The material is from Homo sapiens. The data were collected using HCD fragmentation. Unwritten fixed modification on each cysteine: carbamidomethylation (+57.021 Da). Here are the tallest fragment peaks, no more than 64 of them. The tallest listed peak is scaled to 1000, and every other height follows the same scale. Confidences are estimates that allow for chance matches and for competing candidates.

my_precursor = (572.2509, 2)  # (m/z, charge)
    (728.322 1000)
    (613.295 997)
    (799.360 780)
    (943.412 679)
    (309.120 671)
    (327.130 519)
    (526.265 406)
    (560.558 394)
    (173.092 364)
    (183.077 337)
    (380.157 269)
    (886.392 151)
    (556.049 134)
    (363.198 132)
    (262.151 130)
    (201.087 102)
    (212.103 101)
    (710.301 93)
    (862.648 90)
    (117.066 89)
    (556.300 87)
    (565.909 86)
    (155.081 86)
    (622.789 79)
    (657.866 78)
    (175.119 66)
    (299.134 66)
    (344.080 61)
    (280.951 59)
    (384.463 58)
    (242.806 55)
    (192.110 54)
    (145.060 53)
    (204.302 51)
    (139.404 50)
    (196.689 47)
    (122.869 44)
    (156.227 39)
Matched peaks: 117.07 internal GS-CO, 145.06 internal GS, 173.09 a2, 175.12 y1, 183.08 b2-H2O, 201.09 b2, 262.15 y2, 327.13 b4-H2O, 363.20 y3, 526.27 y4, 613.30 y5, 728.32 y6, 799.36 y7, 886.39 y8, 943.41 y9
Best hit: EAGSADSYTSR (prob. 0.99)
Mods: none
Calculated mass: 1142.4840 Da
Precursor mass error: +2.8 ppm
Matched intensity: 68%
Bond coverage: 9 of 10
Protein match: Voltage-dependent L-type calcium channel subunit beta-3 (CACNB3, P54284)
Residues: 14-24
Organism: Homo sapiens